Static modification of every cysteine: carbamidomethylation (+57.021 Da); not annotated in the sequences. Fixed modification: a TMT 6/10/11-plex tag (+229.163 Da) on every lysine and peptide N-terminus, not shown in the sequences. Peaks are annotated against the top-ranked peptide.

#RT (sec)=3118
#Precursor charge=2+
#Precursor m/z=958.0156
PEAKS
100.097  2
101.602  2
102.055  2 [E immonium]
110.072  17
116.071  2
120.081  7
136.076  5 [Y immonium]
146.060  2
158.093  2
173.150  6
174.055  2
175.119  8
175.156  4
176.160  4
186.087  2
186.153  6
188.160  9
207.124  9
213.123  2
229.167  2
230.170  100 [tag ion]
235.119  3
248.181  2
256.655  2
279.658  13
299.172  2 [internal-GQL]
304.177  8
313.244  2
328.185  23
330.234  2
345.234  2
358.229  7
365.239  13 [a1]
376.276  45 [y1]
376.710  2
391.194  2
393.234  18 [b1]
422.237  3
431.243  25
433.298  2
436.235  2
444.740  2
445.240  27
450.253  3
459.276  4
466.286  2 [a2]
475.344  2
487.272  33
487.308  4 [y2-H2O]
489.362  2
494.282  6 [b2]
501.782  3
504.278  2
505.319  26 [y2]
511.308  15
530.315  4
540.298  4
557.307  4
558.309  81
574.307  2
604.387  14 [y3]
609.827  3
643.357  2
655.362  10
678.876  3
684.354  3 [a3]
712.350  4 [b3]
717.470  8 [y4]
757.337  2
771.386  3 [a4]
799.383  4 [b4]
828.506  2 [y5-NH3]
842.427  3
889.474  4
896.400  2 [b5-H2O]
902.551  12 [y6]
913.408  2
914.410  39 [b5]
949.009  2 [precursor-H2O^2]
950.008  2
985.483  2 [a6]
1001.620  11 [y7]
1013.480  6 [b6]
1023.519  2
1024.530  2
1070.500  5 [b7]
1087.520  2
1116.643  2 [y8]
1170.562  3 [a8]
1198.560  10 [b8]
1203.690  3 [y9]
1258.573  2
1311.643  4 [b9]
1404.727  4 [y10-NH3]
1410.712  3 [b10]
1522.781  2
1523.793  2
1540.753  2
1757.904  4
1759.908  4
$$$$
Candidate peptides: {"YTW[Dioxidation]SDVGQLVEK": "high"}
Elemental formula: C81[13C]8H137N17[15N]2O27 | Error: +1.4 ppm | Matched intensity: 46% | Bonds covered: 11 of 11 | Protein: Glycogen debranching enzyme (Agl, F8VPN4) | Protein's organism: Mus musculus | Stretches of unproven order: none

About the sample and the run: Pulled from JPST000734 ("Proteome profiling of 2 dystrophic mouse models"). The origin of the sample is Mus musculus. Sample details: strain: C57BL/6 background; material: tibialis anterior muscle; health: mixed: healthy and Duchenne muscular dystrophy models; time: 16 weeks of age; multiplexed genotypes: wild type, mdx, mdx52 (3 mice each); fraction: IEF fraction 45. Cleavage enzyme: trypsin. Precursors were fragmented using HCD; instrument: Q Exactive.